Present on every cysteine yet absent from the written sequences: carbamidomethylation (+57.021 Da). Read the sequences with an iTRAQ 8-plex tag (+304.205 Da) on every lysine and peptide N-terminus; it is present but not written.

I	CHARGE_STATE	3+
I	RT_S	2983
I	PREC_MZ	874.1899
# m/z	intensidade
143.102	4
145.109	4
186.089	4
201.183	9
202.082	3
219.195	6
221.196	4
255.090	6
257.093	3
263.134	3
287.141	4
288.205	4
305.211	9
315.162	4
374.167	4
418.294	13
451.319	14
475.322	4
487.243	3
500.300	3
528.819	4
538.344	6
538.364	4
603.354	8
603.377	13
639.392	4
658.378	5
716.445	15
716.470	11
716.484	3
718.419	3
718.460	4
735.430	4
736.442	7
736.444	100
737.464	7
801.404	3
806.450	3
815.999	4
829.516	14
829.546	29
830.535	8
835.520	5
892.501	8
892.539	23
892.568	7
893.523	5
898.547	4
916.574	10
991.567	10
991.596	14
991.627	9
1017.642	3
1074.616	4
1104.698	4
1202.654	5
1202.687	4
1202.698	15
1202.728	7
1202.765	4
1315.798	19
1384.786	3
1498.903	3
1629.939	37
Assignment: LGQLLSTGQLSNIVGVPTSK (very strong)
Mods: only the fixed ones; Precursor error: +2.2 ppm; Explained intensity: 61%; Bonds covered: 17 of 19; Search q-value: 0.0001; Precursor neutral mass: 2619.548 Da
Fragment assignments: 186.089 internal-GQ, 202.082 internal-SN, 305.211 cleaved tag, 374.167 internal-STGQ, 418.294 b1, 451.319 y1, 475.322 b2, 538.344 y2, 603.377 b3, 639.392 y3, 716.470 b4, 736.444 y4, 829.546 b5, 835.520 y5, 892.539 y6, 916.574 b6, 991.596 y7, 1017.642 b7, 1104.698 y8, 1202.698 b9, 1315.798 b10, 1384.786 b11-H2O, 1629.939 b13

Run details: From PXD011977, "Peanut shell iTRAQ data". Species sampled: Arachis hypogaea. Sample conditions: run type: fraction series; material: shell; extract: high-pH reversed-phase peptide fraction; itraq channels: mixed treatment conditions. Enzymatic digestion was performed using trypsin. Data were collected on TripleTOF 5600.